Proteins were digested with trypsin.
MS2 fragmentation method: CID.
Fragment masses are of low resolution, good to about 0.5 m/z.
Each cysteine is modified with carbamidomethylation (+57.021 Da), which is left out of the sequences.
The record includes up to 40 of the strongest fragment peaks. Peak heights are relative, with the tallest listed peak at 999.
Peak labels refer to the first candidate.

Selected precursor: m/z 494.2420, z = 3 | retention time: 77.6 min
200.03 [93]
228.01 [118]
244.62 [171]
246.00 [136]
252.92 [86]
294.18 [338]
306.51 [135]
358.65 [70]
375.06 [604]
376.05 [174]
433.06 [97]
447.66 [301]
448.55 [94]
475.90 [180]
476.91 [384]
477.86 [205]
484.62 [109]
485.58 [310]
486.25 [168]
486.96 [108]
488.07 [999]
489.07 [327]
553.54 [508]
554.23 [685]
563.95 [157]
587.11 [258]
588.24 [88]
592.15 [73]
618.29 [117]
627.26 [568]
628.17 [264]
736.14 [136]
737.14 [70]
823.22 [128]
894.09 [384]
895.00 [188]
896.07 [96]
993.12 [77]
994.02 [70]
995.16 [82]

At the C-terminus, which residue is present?
Arginine, i.e. R.

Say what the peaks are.
375.06: y3 or b3; 627.26: y11++; 553.54: y10++ or b10++; 894.09: b8; 294.18: y5++; 447.66: b8++; 587.11: y5; 895.00: b8 13C; 244.62: y4++; 246.00: y2; 228.01: b2; 618.29: b11++ or y11-H2O++; 200.03: a2; 588.24: y5 13C; 993.12: b9; 358.65: y6++

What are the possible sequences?
NLFSDMGEVLEAR 99%

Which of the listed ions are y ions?
y2, y4, y5, y6 and y11.

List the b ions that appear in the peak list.
b2, b8 and b9.